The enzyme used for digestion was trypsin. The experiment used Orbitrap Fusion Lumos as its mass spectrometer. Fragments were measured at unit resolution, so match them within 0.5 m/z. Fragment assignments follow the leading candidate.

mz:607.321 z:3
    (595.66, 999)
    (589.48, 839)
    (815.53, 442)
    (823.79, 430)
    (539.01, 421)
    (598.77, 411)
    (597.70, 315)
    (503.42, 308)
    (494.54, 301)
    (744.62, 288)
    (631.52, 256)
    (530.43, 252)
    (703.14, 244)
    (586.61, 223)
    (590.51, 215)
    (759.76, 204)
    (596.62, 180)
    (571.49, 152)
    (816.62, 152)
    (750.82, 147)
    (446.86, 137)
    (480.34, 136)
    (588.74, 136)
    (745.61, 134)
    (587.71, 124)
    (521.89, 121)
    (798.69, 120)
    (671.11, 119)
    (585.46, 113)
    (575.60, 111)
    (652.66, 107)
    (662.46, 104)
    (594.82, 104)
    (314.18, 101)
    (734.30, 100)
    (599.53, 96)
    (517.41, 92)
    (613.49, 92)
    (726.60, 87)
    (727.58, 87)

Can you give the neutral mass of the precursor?
A neutral mass of 1818.941 Da follows from (m/z − 1.00728) × 3.

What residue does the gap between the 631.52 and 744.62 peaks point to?
A difference of 113.10 is observed; it matches leucine or isoleucine (L/I), residue mass 113.08.

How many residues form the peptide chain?
The peptide has 17 residues.

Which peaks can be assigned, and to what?
mz,ion
517.41,y4
631.52,y5
744.62,y6
815.53,y7
671.11,y12 2+
480.34,b5
446.86,b9 2+
503.42,b10 2+
539.01,b11 2+
595.66,b12 2+
652.66,b13 2+
703.14,b14 2+
759.76,b15 2+
823.79,b16 2+
726.60,y6-H2O
494.54,b10-H2O 2+
613.49,y5-H2O or y11-H2O 2+
745.61,y6 13C
816.62,y7 13C

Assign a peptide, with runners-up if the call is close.
- GHDAVPNNSLALNTIQR: 99%